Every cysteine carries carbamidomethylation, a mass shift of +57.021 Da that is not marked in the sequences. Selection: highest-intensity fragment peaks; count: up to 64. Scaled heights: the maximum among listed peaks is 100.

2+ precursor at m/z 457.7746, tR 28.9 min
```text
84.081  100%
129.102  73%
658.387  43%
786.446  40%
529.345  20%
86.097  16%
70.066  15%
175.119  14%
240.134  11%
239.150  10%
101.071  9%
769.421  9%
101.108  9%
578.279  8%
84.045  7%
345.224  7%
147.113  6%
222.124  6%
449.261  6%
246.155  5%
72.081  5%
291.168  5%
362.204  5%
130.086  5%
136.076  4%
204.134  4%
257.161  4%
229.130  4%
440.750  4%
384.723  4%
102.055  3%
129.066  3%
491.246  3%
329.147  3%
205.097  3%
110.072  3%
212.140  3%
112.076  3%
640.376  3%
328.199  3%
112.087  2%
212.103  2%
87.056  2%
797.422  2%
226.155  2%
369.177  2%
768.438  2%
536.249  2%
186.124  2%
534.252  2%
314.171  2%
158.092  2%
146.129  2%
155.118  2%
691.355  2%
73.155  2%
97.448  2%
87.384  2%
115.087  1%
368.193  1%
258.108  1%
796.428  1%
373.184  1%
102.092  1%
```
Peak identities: y1 (175.119); y2 (246.155); y3 (345.224); y5 (529.345); y6 (658.387); y7 (786.446); b2 (257.161); y1-NH3 (158.092); y2-NH3 (229.130); y3-NH3 (328.199); y6-H2O (640.376); y7-H2O (768.438); y7-NH3 (769.421); y7-H2O++ (384.723); b2-H2O (239.150); b2-NH3 (240.134); b3-H2O (368.193); b3-NH3 (369.177); b7-NH3++ (362.204); a1 (101.108); parent-NH3++ (449.261); internal QE (258.108); internal EAL (314.171); internal QEA (329.147); V immonium (72.081); E-H2O immonium (84.045); K-NH3 immonium (84.081); L/I immonium (86.097); Q immonium (101.071); E immonium (102.055); R-NH3 immonium (112.087)
Candidate: KQEALVAR [firm]
Molecular formula: C39H71N13O12 | Precursor mass error: +0.1 ppm | Explained intensity: 66% | Bonds covered: 6 of 7 | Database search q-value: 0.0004 | Protein: Spectrin alpha chain, non-erythrocytic 1 (Sptan1, P16546) | Position in protein: 758-765 | Protein's organism: Mus musculus | Observed mass: 913.535 Da | Residues the ladder does not order: A4-L5

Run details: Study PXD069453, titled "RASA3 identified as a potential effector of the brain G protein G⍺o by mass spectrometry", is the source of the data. The sample comes from Mus musculus. Whole brain lysate pretreated with GDP or GTPγS; anti-Gαo or control IgG crosslinked-bead IP; short SDS-PAGE gel plug, in-gel trypsin digestion; nanoACQUITY UPLC C18, Q Exactive Plus DDA HCD. Experimental condition: material: whole brain lysate immunoprecipitate; treatment: anti-Gαo IP, GTPγS; dose: 100 µM nucleotide; extract: gel plug in-gel tryptic digest. Digestion: trypsin. MS2 spectra: HCD, acquired on Q Exactive Plus.